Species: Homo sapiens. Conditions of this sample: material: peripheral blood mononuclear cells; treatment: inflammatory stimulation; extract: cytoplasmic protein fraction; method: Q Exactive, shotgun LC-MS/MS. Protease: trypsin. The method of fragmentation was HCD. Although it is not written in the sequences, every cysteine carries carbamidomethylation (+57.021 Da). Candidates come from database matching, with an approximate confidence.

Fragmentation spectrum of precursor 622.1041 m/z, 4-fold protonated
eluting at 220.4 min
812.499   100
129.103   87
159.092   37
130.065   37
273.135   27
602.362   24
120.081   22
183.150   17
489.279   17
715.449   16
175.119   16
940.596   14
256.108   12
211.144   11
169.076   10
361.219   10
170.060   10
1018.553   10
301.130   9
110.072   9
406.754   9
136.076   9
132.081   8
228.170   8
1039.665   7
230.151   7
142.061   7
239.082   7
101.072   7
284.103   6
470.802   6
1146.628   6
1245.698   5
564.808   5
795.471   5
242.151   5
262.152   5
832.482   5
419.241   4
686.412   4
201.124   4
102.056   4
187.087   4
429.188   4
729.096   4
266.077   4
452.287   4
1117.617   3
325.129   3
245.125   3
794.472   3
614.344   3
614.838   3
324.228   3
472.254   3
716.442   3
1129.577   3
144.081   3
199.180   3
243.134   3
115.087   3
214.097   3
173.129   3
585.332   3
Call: NWQWWRLFTKVKPLLQVSR (confidence 98%)
Modifications: none | Chemical formula: C120H181N33O25 | Error: -1.3 ppm | Matched intensity: 59% | Cleavages seen: 11 of 18 | Source protein: Myosin-9 (MYH9, P35579) | Protein positions: 824-842 | Organism: Homo sapiens | Order not shown by the fragments: N1-W2, W4-K10
Ions assigned:
175.119 y1
262.152 y2
361.219 y3
489.279 y4
602.362 y5
715.449 y6
812.499 y7
406.754 y7++
940.596 y8
470.802 y8++
1039.665 y9
686.412 y16+++
729.096 y17+++
301.130 b2
429.188 b3
245.125 y2-NH3
472.254 y4-NH3
585.332 y5-NH3
795.471 y7-NH3
284.103 b2-NH3
273.135 a2
183.150 int PL-CO
211.144 int PL
228.170 int KV
230.151 int TK
242.151 int LQ
324.228 int PLL
452.287 int PLLQ
101.072 immonium Q
120.081 immonium F
159.092 immonium W